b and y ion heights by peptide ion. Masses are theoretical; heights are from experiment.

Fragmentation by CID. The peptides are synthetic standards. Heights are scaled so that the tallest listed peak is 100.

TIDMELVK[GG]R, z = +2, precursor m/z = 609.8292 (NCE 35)
mz:175.119; relInt:5; ion:y1 / mz:215.139; relInt:7; ion:b2 / mz:315.208; relInt:2; ion:y4^2+ / mz:330.166; relInt:15; ion:b3 / mz:379.730; relInt:7; ion:y5^2+ / mz:417.257; relInt:33; ion:y2 /
mz:445.250; relInt:6; ion:y6^2+ / mz:461.206; relInt:65; ion:b4 / mz:502.763; relInt:100; ion:y7^2+ / mz:516.325; relInt:33; ion:y3 / mz:559.305; relInt:9; ion:y8^2+ / mz:590.249; relInt:25; ion:b5 /
mz:629.409; relInt:29; ion:y4 / mz:703.333; relInt:9; ion:b6 / mz:758.452; relInt:25; ion:y5 / mz:802.401; relInt:12; ion:b7 / mz:889.492; relInt:17; ion:y6 / mz:1004.519; relInt:41; ion:y7 /
mz:1044.539; relInt:12; ion:b8

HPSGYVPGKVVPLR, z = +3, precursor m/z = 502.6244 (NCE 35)
mz:175.119; relInt:2; ion:y1 / mz:235.119; relInt:22; ion:b2 / mz:356.247; relInt:3; ion:y6^2+ / mz:385.256; relInt:17; ion:y3 / mz:433.285; relInt:42; ion:y8^2+ / mz:462.240; relInt:1; ion:b9^2+ /
mz:482.819; relInt:13; ion:y9^2+ / mz:484.324; relInt:27; ion:y4 / mz:511.775; relInt:1; ion:b10^2+ / mz:542.236; relInt:3; ion:b5 / mz:561.309; relInt:3; ion:b11^2+ / mz:564.350; relInt:2; ion:y10^2+ /
mz:583.393; relInt:24; ion:y5 / mz:592.861; relInt:13; ion:y11^2+ / mz:636.377; relInt:37; ion:y12^2+ / mz:641.304; relInt:20; ion:b6 / mz:666.377; relInt:2; ion:b13^2+ / mz:684.904; relInt:100; ion:y13^2+ /
mz:711.488; relInt:2; ion:y6 / mz:768.509; relInt:5; ion:y7 / mz:795.378; relInt:2; ion:b8 / mz:865.562; relInt:13; ion:y8 / mz:923.473; relInt:1; ion:b9

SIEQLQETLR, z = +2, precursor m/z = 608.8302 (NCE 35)
mz:175.119; relInt:5; ion:y1 / mz:201.123; relInt:14; ion:b2 / mz:288.203; relInt:31; ion:y2 / mz:330.166; relInt:11; ion:b3 / mz:380.222; relInt:5; ion:y6^2+ / mz:389.251; relInt:39; ion:y3 /
mz:444.251; relInt:3; ion:y7^2+ / mz:458.225; relInt:17; ion:b4 / mz:508.772; relInt:100; ion:y8^2+ / mz:518.293; relInt:72; ion:y4 / mz:565.314; relInt:3; ion:y9^2+ / mz:571.309; relInt:48; ion:b5 /
mz:646.352; relInt:99; ion:y5 / mz:699.367; relInt:23; ion:b6 / mz:759.436; relInt:47; ion:y6 / mz:828.410; relInt:21; ion:b7 / mz:887.495; relInt:52; ion:y7 / mz:929.457; relInt:21; ion:b8 /
mz:1016.537; relInt:59; ion:y8 / mz:1042.542; relInt:17; ion:b9

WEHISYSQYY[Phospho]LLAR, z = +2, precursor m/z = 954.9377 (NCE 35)
mz:359.240; relInt:3; ion:y3 / mz:452.203; relInt:1; ion:b7^2+ / mz:453.188; relInt:23; ion:b3 / mz:472.324; relInt:5; ion:y4 / mz:566.272; relInt:18; ion:b4 / mz:653.304; relInt:8; ion:b5 /
mz:672.305; relInt:1; ion:y10^2+ / mz:715.354; relInt:10; ion:y5 / mz:719.279; relInt:2; ion:b10^2+ / mz:728.847; relInt:3; ion:y11^2+ / mz:797.377; relInt:89; ion:y12^2+ / mz:816.367; relInt:16; ion:b6 /
mz:832.363; relInt:2; ion:b12^2+ / mz:861.898; relInt:4; ion:y13^2+ / mz:867.882; relInt:2; ion:b13^2+ / mz:878.417; relInt:17; ion:y6 / mz:903.400; relInt:5; ion:b7 / mz:1006.476; relInt:2; ion:y7 /
mz:1031.458; relInt:4; ion:b8 / mz:1093.508; relInt:44; ion:y8 / mz:1194.521; relInt:7; ion:b9 / mz:1256.571; relInt:30; ion:y9 / mz:1343.603; relInt:100; ion:y10 / mz:1437.551; relInt:5; ion:b10 /
mz:1456.687; relInt:21; ion:y11 / mz:1550.635; relInt:3; ion:b11 / mz:1593.746; relInt:2; ion:y12 / mz:1663.719; relInt:4; ion:b12 / mz:1734.756; relInt:4; ion:b13

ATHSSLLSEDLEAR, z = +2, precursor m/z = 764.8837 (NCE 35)
mz:246.156; relInt:8; ion:y2 / mz:310.151; relInt:9; ion:b3 / mz:375.199; relInt:6; ion:y3 / mz:397.183; relInt:10; ion:b4 / mz:410.196; relInt:2; ion:y7^2+ / mz:466.738; relInt:10; ion:y8^2+ /
mz:484.215; relInt:7; ion:b5 / mz:488.283; relInt:21; ion:y4 / mz:597.299; relInt:28; ion:b6 / mz:603.310; relInt:19; ion:y5 / mz:642.309; relInt:27; ion:b12^2+ / mz:677.828; relInt:2; ion:b13^2+ /
mz:678.841; relInt:100; ion:y12^2+ / mz:710.383; relInt:53; ion:b7 / mz:729.365; relInt:24; ion:y13^2+ / mz:732.352; relInt:26; ion:y6 / mz:797.415; relInt:13; ion:b8 / mz:819.384; relInt:93; ion:y7 /
mz:926.458; relInt:9; ion:b9 / mz:932.468; relInt:72; ion:y8 / mz:1041.485; relInt:15; ion:b10 / mz:1045.552; relInt:31; ion:y9 / mz:1132.584; relInt:41; ion:y10 / mz:1154.569; relInt:11; ion:b11 /
mz:1219.616; relInt:51; ion:y11 / mz:1283.611; relInt:17; ion:b12 / mz:1354.649; relInt:4; ion:b13 / mz:1356.675; relInt:2; ion:y12

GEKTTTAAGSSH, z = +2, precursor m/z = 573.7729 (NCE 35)
mz:243.109; relInt:7; ion:y2 / mz:315.166; relInt:12; ion:b3 / mz:315.646; relInt:4; ion:y7^2+ / mz:330.141; relInt:5; ion:y3 / mz:387.162; relInt:31; ion:y4 / mz:416.214; relInt:20; ion:b4 /
mz:416.693; relInt:11; ion:y9^2+ / mz:458.199; relInt:40; ion:y5 / mz:480.741; relInt:72; ion:y10^2+ / mz:496.238; relInt:48; ion:b11^2+ / mz:517.262; relInt:13; ion:b5 / mz:529.237; relInt:29; ion:y6 /
mz:545.262; relInt:8; ion:y11^2+ / mz:618.309; relInt:7; ion:b6 / mz:630.284; relInt:21; ion:y7 / mz:689.346; relInt:16; ion:b7 / mz:731.332; relInt:61; ion:y8 / mz:760.384; relInt:19; ion:b8 /
mz:817.405; relInt:7; ion:b9 / mz:832.380; relInt:100; ion:y9 / mz:960.474; relInt:3; ion:y10 / mz:991.469; relInt:15; ion:b11

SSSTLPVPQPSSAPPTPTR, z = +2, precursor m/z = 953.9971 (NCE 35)
mz:363.151; relInt:1; ion:b4 / mz:373.219; relInt:5; ion:y3 / mz:476.235; relInt:11; ion:b5 / mz:571.320; relInt:3; ion:y5 / mz:573.288; relInt:3; ion:b6 / mz:618.323; relInt:21; ion:y12^2+ /
mz:668.373; relInt:42; ion:y6 / mz:672.356; relInt:17; ion:b7 / mz:716.383; relInt:42; ion:y14^2+ / mz:739.410; relInt:4; ion:y7 / mz:772.925; relInt:8; ion:y15^2+ / mz:823.449; relInt:1; ion:y16^2+ /
mz:826.442; relInt:4; ion:y8 / mz:897.468; relInt:9; ion:b9 / mz:910.481; relInt:2; ion:y18^2+ / mz:913.474; relInt:2; ion:y9 / mz:1010.527; relInt:31; ion:y10 / mz:1138.585; relInt:2; ion:y11 /
mz:1168.584; relInt:3; ion:b12 / mz:1235.638; relInt:100; ion:y12 / mz:1239.622; relInt:21; ion:b13 / mz:1334.706; relInt:2; ion:y13 / mz:1336.674; relInt:2; ion:b14 / mz:1431.759; relInt:56; ion:y14 /
mz:1433.727; relInt:23; ion:b15 / mz:1534.775; relInt:3; ion:b16

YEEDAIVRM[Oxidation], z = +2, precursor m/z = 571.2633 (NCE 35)
mz:166.053; relInt:2; ion:y1 / mz:293.113; relInt:50; ion:b2 / mz:322.154; relInt:42; ion:y2 / mz:421.223; relInt:69; ion:y3 / mz:422.156; relInt:27; ion:b3 / mz:425.210; relInt:2; ion:y7^2+ /
mz:488.740; relInt:6; ion:b8^2+ / mz:489.732; relInt:2; ion:y8^2+ / mz:534.307; relInt:48; ion:y4 / mz:537.183; relInt:16; ion:b4 / mz:605.344; relInt:27; ion:y5 / mz:608.220; relInt:18; ion:b5 /
mz:720.371; relInt:40; ion:y6 / mz:721.304; relInt:38; ion:b6 / mz:820.372; relInt:21; ion:b7 / mz:849.413; relInt:100; ion:y7 / mz:976.473; relInt:22; ion:b8 / mz:978.456; relInt:5; ion:y8

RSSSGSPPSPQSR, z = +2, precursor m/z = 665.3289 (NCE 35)
mz:244.140; relInt:8; ion:b2 / mz:262.151; relInt:4; ion:y2 / mz:330.159; relInt:27; ion:b7^2+ / mz:331.172; relInt:8; ion:b3 / mz:456.730; relInt:12; ion:y9^2+ / mz:470.728; relInt:12; ion:b10^2+ /
mz:487.262; relInt:17; ion:y4 / mz:500.246; relInt:6; ion:y10^2+ / mz:534.757; relInt:6; ion:b11^2+ / mz:543.762; relInt:4; ion:y11^2+ / mz:562.258; relInt:54; ion:b6 / mz:574.294; relInt:13; ion:y5 /
mz:587.278; relInt:100; ion:y12^2+ / mz:768.400; relInt:31; ion:y7 / mz:843.396; relInt:15; ion:b9 / mz:855.432; relInt:4; ion:y8 / mz:912.453; relInt:10; ion:y9 / mz:1068.507; relInt:13; ion:b11 /
mz:1155.539; relInt:15; ion:b12 / mz:1173.549; relInt:19; ion:y12

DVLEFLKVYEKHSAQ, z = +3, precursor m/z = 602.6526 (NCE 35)
mz:215.103; relInt:8; ion:b2 / mz:328.187; relInt:4; ion:b3 / mz:431.706; relInt:3; ion:y7^2+ / mz:442.204; relInt:2; ion:y4 / mz:457.229; relInt:3; ion:b4 / mz:481.241; relInt:2; ion:y8^2+ /
mz:545.288; relInt:4; ion:y9^2+ / mz:570.299; relInt:4; ion:y5 / mz:675.364; relInt:25; ion:y11^2+ / mz:699.342; relInt:5; ion:y6 / mz:717.382; relInt:3; ion:b6 / mz:739.886; relInt:38; ion:y12^2+ /
mz:794.922; relInt:3; ion:b13^2+ / mz:796.428; relInt:100; ion:y13^2+ / mz:830.441; relInt:25; ion:b14^2+ / mz:845.477; relInt:2; ion:b7 / mz:862.405; relInt:5; ion:y7 / mz:944.545; relInt:4; ion:b8 /
mz:961.474; relInt:3; ion:y8

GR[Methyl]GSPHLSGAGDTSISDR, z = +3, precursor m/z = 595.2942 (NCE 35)
mz:175.119; relInt:7; ion:y1 / mz:186.603; relInt:2; ion:b4^2+ / mz:189.093; relInt:2; ion:y3^2+ / mz:228.146; relInt:2; ion:b2 / mz:235.130; relInt:4; ion:b5^2+ / mz:285.167; relInt:1; ion:b3 /
mz:290.146; relInt:80; ion:y2 / mz:303.659; relInt:90; ion:b6^2+ / mz:360.201; relInt:85; ion:b7^2+ / mz:372.199; relInt:8; ion:b4 / mz:377.178; relInt:11; ion:y3 / mz:397.188; relInt:2; ion:y7^2+ /
mz:403.717; relInt:89; ion:b8^2+ / mz:425.699; relInt:2; ion:y8^2+ / mz:432.228; relInt:58; ion:b9^2+ / mz:461.217; relInt:2; ion:y9^2+ / mz:467.746; relInt:100; ion:b10^2+ / mz:469.252; relInt:7; ion:b5 /
mz:489.728; relInt:7; ion:y10^2+ / mz:490.262; relInt:16; ion:y4 / mz:496.257; relInt:38; ion:b11^2+ / mz:533.244; relInt:20; ion:y11^2+ / mz:553.771; relInt:63; ion:b12^2+ / mz:577.294; relInt:54; ion:y5 /
mz:589.786; relInt:12; ion:y12^2+ / mz:604.294; relInt:6; ion:b13^2+ / mz:606.311; relInt:75; ion:b6 / mz:647.810; relInt:10; ion:b14^2+ / mz:658.315; relInt:4; ion:y13^2+ / mz:678.342; relInt:50; ion:y6 /
mz:704.352; relInt:6; ion:b15^2+ / mz:706.842; relInt:3; ion:y14^2+ / mz:719.395; relInt:15; ion:b7 / mz:747.868; relInt:4; ion:b16^2+ / mz:750.358; relInt:1; ion:y15^2+ / mz:778.869; relInt:6; ion:y16^2+ /
mz:793.369; relInt:25; ion:y7 / mz:805.382; relInt:38; ion:b17^2+ / mz:806.427; relInt:6; ion:b8 / mz:850.390; relInt:86; ion:y8 / mz:863.448; relInt:3; ion:b9 / mz:921.427; relInt:26; ion:y9 /
mz:978.449; relInt:67; ion:y10 / mz:1065.481; relInt:90; ion:y11 / mz:1106.534; relInt:2; ion:b12 / mz:1178.565; relInt:17; ion:y12

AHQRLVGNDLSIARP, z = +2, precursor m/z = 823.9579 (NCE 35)
mz:337.162; relInt:2; ion:b3 / mz:343.209; relInt:1; ion:y3 / mz:456.293; relInt:2; ion:y4 / mz:493.263; relInt:4; ion:b4 / mz:496.257; relInt:3; ion:b9^2+ / mz:543.325; relInt:4; ion:y5 /
mz:552.799; relInt:3; ion:b10^2+ / mz:596.315; relInt:8; ion:b11^2+ / mz:606.347; relInt:3; ion:b5 / mz:652.857; relInt:4; ion:b12^2+ / mz:656.409; relInt:91; ion:y6 / mz:688.376; relInt:11; ion:b13^2+ /
mz:705.415; relInt:8; ion:b6 / mz:719.910; relInt:3; ion:y13^2+ / mz:762.437; relInt:3; ion:b7 / mz:766.426; relInt:46; ion:b14^2+ / mz:771.436; relInt:6; ion:y7 / mz:788.439; relInt:2; ion:y14^2+ /
mz:876.480; relInt:4; ion:b8 / mz:885.479; relInt:2; ion:y8 / mz:942.500; relInt:13; ion:y9 / mz:991.507; relInt:100; ion:b9 / mz:1041.569; relInt:10; ion:y10 / mz:1104.591; relInt:4; ion:b10 /
mz:1154.653; relInt:11; ion:y11 / mz:1191.623; relInt:3; ion:b11 / mz:1304.707; relInt:4; ion:b12 / mz:1375.744; relInt:4; ion:b13